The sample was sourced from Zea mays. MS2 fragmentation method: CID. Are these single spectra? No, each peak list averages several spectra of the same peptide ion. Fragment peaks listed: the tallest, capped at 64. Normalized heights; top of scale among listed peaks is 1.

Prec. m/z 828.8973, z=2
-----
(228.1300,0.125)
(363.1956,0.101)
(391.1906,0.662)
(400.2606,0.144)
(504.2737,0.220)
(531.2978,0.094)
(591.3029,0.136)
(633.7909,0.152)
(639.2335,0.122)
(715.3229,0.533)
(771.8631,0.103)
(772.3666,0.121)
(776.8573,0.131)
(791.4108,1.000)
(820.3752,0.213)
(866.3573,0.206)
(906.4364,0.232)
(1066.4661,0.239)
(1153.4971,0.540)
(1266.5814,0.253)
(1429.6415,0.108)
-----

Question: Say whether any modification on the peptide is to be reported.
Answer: Yes, as follows: carbamidomethylation on C6.

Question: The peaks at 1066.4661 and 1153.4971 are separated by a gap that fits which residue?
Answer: Gap: 87.0310 | Match: serine (S) | Residue mass: 87.0320

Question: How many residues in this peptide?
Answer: The peptide has 13 residues.

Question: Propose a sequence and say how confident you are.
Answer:
- NLYLSC(cam)DPYMRPK (very strong)

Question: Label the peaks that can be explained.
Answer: b2 228.1300 | a3 363.1956 | b3 391.1906 | y3 400.2606 | b4 504.2737 | y4 531.2978 | b5 591.3029 | y10²⁺ 633.7909 | y11²⁺ 715.3229 | y12²⁺ 771.8631 | y12²⁺ 13C 772.3666 | y6 791.4108 | prec-NH3²⁺ 820.3752 | b7 866.3573 | y7 906.4364 | y8 1066.4661 | y9 1153.4971 | y10 1266.5814 | y11 1429.6415

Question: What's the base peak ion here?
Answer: The ion at m/z 791.4108 is y6, corresponding to the last 6 residues (PYMRPK), charge 1+.

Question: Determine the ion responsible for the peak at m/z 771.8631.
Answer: Identity of m/z 771.8631: y12²⁺ - the last 12 residues (LYLSCDPYMRPK), charge 2+.

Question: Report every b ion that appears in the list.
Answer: b2, b3, b4, b5 and b7.

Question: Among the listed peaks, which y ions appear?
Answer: y3, y4, y6, y7, y8, y9, y10, y11 and y12.